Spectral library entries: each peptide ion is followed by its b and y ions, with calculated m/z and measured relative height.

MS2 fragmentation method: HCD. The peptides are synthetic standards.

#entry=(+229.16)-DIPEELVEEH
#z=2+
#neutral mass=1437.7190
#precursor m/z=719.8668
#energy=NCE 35
156.077; 9999 (y1) / 285.119; 1600 (y2) / 345.197; 3100 (b1) / 414.162; 1300 (y3) /
458.281; 4099 (b2) / 513.230; 400 (y4) / 555.334; 200 (b3) / 626.314; 200 (y5) /
684.377; 1300 (b4) / 755.357; 100 (y6) / 813.419; 4599 (b5) / 926.503; 3000 (b6) /
981.452; 200 (y8) / 1025.572; 1200 (b7) / 1154.614; 1000 (b8) / 1283.657; 700 (b9)

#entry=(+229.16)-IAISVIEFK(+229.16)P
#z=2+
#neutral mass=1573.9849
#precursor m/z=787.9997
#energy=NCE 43
343.254; 7699 (b1) / 414.291; 9999 (b2) / 473.328; 2800 (y2) / 527.375; 4299 (b3) /
614.407; 5400 (b4) / 620.397; 1800 (y3) / 713.476; 3000 (b5) / 730.468; 800 (b9^2) /
749.440; 1200 (y4) / 826.560; 1899 (b6) / 862.524; 800 (y5) / 955.603; 2300 (b7) /
961.592; 200 (y6) / 1048.624; 500 (y7) / 1102.671; 600 (b8) / 1161.708; 200 (y8) /
1232.745; 300 (y9)

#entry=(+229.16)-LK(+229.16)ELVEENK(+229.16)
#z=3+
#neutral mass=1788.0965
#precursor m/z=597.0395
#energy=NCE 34
245.663; 200 (y2^2) / 343.254; 1100 (b1) / 350.760; 1300 (b2^2) / 376.276; 1800 (y1) /
415.281; 7797 (b3^2) / 471.823; 9999 (b4^2) / 490.319; 3501 (y2) / 521.357; 8398 (b5^2) /
585.879; 7201 (b6^2) / 619.361; 3999 (y3) / 650.400; 3401 (b7^2) / 707.421; 1200 (b8^2) /
723.932; 1999 (y8^2) / 748.404; 5200 (y4) / 829.555; 200 (b3) / 847.472; 2300 (y5) /
942.639; 500 (b4) / 960.556; 900 (y6) / 1041.707; 200 (b5) / 1089.599; 400 (y7)

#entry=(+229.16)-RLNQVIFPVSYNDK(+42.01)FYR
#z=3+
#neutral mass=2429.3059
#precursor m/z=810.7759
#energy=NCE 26
175.119; 300 (y1) / 307.203; 100 (b3^2) / 338.182; 200 (y2) / 371.232; 300 (b4^2) /
420.766; 2099 (b5^2) / 477.308; 5898 (b6^2) / 485.251; 200 (y3) / 524.248; 100 (y7^2) /
550.843; 9999 (b7^2) / 567.764; 200 (y8^2) / 599.369; 1400 (b8^2) / 648.903; 2500 (b9^2) /
655.356; 900 (y4) / 665.825; 3401 (y10^2) / 692.419; 1100 (b10^2) / 739.359; 1800 (y11^2) /
770.383; 300 (y5) / 773.951; 300 (b11^2) / 830.972; 400 (b12^2) / 840.525; 500 (b5) /
884.426; 700 (y6) / 888.486; 900 (b13^2) / 953.609; 1500 (b6) / 973.539; 200 (b14^2) /
1047.489; 600 (y7) / 1100.678; 1500 (b7) / 1128.604; 100 (b16^2) / 1134.521; 1800 (y8) /
1233.590; 500 (y9) / 1330.643; 2600 (y10) / 1477.711; 600 (y11) / 1590.795; 200 (y12)

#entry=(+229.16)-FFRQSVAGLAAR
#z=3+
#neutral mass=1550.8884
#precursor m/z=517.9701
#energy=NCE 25
175.119; 5497 (y1) / 317.193; 1000 (y3) / 340.708; 5000 (b3^2) / 377.239; 700 (b1) /
404.737; 1400 (b4^2) / 430.277; 600 (y4) / 436.751; 400 (y9^2) / 448.253; 700 (b5^2) /
487.299; 4199 (y5) / 497.787; 900 (b6^2) / 514.802; 500 (y10^2) / 524.307; 1100 (b2) /
533.306; 1500 (b7^2) / 558.336; 6899 (y6) / 561.817; 2400 (b8^2) / 588.336; 1400 (y11^2) /
618.359; 4599 (b9^2) / 653.877; 9999 (b10^2) / 657.404; 2099 (y7) / 689.396; 7299 (b11^2) /
744.436; 1800 (y8) / 872.495; 2500 (y9)

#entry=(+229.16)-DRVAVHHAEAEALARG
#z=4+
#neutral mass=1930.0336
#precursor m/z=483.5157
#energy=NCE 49
232.140; 600 (y2) / 251.153; 1999 (b2^2) / 300.687; 400 (b3^2) / 303.178; 2099 (y3) /
336.206; 2500 (b4^2) / 345.197; 3501 (b1) / 348.868; 400 (b7^3) / 372.547; 300 (b8^3) /
385.740; 1899 (b5^2) / 416.262; 1899 (y4) / 454.269; 9999 (b6^2) / 487.299; 3200 (y5) /
501.298; 1300 (b2) / 522.799; 900 (b7^2) / 558.317; 400 (b8^2) / 600.367; 500 (b3) /
616.341; 1100 (y6) / 671.404; 1899 (b4) / 687.378; 1800 (y7) / 770.472; 3200 (b5) /
816.421; 900 (y8) / 887.458; 700 (y9) / 907.531; 900 (b6)

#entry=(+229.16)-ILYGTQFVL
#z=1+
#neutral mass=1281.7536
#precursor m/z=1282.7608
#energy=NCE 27
343.254; 2900 (b1) / 456.338; 4499 (b2) / 506.297; 100 (y4) / 619.402; 5200 (b3) /
676.423; 2300 (b4) / 777.471; 3501 (b5) / 827.430; 400 (y7) / 905.529; 5898 (b6) /
940.514; 800 (y8) / 1052.598; 8197 (b7) / 1151.666; 9999 (b8)

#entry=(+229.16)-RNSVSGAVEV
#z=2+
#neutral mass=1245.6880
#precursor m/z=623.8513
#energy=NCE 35
118.086; 600 (y1) / 247.129; 700 (y2) / 346.197; 200 (y3) / 386.271; 300 (b1) /
387.227; 500 (b5^2) / 415.738; 1800 (b6^2) / 451.256; 9198 (b7^2) / 500.790; 6699 (b8^2) /
565.312; 9999 (b9^2) / 587.346; 100 (b3) / 686.415; 300 (b4) / 773.447; 200 (b5) /
830.468; 600 (b6) / 901.505; 2800 (b7) / 1000.574; 1300 (b8) / 1129.616; 500 (b9)

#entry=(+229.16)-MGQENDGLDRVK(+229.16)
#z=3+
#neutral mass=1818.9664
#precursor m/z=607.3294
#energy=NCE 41
316.226; 3601 (y3^2) / 361.211; 2099 (b1) / 373.740; 300 (y4^2) / 376.276; 4499 (y1) /
418.232; 1500 (b2) / 458.793; 9999 (y6^2) / 475.344; 3000 (y2) / 546.291; 2199 (b3) /
573.327; 1000 (y8^2) / 631.445; 700 (y3) / 673.322; 400 (b10^2) / 675.333; 1500 (b4) /
730.389; 1500 (y11^2) / 789.376; 700 (b5) / 904.403; 2300 (b6) / 916.578; 600 (y6) /
961.425; 1100 (b7) / 1189.536; 600 (b9)

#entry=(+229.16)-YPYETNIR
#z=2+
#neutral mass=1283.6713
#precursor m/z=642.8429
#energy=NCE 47
175.119; 9999 (y1) / 288.203; 1600 (y2) / 393.234; 7900 (b1) / 402.246; 600 (y3) /
490.286; 700 (b2) / 503.294; 1899 (y4) / 632.336; 400 (y5) / 653.350; 1300 (b3) /
782.392; 900 (b4) / 795.400; 400 (y6) / 883.440; 200 (b5) / 892.452; 1200 (y7) /
997.483; 100 (b6)

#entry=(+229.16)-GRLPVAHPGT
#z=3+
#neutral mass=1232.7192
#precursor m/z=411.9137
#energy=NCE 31
120.066; 100 (y1) / 177.087; 200 (y2) / 222.150; 400 (b2^2) / 274.140; 2900 (y3) /
327.218; 100 (b4^2) / 376.753; 700 (b5^2) / 412.271; 3899 (b6^2) / 443.293; 200 (b2) /
480.801; 9999 (b7^2) / 556.377; 100 (b3) / 678.357; 100 (y7) / 752.498; 500 (b5) /
823.535; 3200 (b6)